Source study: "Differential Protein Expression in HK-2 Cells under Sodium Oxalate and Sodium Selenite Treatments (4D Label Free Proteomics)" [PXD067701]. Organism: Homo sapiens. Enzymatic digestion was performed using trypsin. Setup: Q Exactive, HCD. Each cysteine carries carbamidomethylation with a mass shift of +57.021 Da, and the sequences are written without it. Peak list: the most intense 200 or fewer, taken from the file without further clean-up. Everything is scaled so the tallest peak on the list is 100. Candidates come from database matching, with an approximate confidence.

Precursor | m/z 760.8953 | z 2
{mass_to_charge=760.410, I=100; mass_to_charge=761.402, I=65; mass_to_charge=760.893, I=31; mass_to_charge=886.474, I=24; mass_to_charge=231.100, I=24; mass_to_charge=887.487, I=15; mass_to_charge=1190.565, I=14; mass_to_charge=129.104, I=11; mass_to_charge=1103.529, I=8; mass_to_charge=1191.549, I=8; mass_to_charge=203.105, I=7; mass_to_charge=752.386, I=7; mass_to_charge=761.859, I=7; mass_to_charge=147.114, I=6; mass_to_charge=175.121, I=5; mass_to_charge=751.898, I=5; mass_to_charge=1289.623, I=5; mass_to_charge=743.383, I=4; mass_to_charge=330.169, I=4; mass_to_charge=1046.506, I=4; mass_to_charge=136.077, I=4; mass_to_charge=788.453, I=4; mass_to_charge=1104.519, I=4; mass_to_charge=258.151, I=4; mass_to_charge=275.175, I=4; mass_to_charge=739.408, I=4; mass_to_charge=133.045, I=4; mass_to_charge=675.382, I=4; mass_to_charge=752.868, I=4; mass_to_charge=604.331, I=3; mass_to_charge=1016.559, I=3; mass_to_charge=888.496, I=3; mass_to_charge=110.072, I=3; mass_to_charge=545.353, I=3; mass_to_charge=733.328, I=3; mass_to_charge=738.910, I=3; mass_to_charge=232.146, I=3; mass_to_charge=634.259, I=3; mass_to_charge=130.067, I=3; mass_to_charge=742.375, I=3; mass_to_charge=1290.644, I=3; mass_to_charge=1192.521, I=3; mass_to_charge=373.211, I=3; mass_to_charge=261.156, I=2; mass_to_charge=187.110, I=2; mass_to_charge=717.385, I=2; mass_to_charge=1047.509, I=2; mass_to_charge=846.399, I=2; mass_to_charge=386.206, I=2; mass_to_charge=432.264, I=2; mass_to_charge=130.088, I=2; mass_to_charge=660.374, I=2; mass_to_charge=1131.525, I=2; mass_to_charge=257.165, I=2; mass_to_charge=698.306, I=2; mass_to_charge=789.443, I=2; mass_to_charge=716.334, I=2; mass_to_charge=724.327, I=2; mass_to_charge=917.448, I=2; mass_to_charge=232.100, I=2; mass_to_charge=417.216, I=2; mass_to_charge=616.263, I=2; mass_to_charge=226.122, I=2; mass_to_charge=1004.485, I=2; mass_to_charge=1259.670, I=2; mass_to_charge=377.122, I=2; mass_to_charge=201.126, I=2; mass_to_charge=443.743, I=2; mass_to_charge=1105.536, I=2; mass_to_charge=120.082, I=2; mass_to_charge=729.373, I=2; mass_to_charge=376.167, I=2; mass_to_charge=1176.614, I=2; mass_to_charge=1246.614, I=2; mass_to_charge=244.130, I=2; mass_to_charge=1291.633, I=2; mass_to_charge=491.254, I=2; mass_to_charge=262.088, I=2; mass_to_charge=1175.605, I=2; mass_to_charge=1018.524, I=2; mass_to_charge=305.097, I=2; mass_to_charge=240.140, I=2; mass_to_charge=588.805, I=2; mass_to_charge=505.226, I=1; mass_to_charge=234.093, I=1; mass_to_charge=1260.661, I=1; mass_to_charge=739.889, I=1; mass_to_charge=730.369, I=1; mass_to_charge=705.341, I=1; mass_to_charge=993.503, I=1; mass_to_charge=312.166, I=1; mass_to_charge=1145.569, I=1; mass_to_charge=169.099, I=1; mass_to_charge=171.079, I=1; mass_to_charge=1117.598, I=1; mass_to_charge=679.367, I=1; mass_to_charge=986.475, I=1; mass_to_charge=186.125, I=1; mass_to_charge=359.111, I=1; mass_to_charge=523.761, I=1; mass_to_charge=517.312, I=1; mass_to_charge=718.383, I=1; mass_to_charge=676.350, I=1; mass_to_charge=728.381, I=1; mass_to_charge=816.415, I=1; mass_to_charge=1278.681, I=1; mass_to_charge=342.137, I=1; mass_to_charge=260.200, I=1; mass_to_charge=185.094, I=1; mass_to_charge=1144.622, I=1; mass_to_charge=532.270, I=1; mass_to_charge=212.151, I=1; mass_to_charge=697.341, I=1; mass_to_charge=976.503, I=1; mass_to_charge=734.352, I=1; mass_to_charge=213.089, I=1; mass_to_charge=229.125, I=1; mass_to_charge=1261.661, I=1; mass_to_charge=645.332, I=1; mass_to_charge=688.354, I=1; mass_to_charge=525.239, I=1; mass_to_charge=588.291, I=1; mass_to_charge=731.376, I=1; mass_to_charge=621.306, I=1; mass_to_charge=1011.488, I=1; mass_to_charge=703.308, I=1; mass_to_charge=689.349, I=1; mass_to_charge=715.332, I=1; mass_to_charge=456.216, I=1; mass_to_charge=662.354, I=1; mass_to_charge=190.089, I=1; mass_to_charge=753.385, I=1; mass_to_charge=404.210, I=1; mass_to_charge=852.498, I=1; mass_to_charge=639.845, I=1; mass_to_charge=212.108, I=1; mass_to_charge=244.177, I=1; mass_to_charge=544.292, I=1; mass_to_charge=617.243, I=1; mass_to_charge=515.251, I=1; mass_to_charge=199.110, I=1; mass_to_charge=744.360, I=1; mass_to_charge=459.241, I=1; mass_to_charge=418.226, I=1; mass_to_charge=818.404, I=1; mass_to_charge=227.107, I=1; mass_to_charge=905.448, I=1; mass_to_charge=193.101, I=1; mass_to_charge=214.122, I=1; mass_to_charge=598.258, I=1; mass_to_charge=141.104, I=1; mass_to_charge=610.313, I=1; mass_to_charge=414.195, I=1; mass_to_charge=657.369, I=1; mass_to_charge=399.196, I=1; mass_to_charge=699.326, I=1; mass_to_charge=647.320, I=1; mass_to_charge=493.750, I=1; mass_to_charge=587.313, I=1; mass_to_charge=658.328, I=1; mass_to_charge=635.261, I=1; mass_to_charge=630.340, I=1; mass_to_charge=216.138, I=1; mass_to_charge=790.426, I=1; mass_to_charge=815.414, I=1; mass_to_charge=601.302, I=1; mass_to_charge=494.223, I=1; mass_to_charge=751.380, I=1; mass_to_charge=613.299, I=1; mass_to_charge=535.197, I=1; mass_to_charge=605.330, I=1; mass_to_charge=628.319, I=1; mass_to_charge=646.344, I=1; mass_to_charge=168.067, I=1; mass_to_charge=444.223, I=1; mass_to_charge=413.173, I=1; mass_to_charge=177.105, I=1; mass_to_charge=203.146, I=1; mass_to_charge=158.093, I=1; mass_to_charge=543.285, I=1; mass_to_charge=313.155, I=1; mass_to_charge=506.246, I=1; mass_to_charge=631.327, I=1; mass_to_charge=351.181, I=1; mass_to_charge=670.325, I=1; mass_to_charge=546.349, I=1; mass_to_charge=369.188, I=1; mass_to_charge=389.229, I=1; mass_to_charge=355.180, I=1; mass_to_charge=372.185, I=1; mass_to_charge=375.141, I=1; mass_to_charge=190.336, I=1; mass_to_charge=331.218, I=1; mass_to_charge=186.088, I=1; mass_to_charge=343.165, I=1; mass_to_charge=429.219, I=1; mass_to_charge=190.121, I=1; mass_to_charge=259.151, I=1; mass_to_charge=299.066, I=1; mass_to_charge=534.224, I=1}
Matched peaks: 147.114 is y1; 275.175 is y2; 404.210 is y3; 517.312 is y4; 604.331 is y5; 675.382 is y6; 788.453 is y7; 1016.559 is y9; 630.340 is y11++; 262.088 is b2; 377.122 is b3; 634.259 is b5; 733.328 is b6; 846.399 is b7; 917.448 is b8; 1004.485 is b9; 1246.614 is b11; 129.104 is y1-H2O; 130.088 is y1-NH3; 257.165 is y2-H2O; 258.151 is y2-NH3; 386.206 is y3-H2O; 587.313 is y5-NH3; 657.369 is y6-H2O; 359.111 is b3-H2O; 986.475 is b9-H2O; 494.223 is b9-NH3++; 133.045 is a1; 234.093 is a2; 751.898 is p-H2O++; 752.386 is p-NH3++; 760.893 is p++; 605.330 is y5 13C; 635.261 is b5 13C
Proposed sequence: CTDKEVLASLEQK
Confidence: almost certain
PTMs: only the fixed ones
Formula: C63H109N17O24S
Monoisotopic mass: 1519.7552 Da
Mass error: +13.7 ppm
Matched intensity: 19%
Taxon: Homo sapiens
Precursor neutral mass: 1519.776 Da
Stretches of unproven order: C1-T2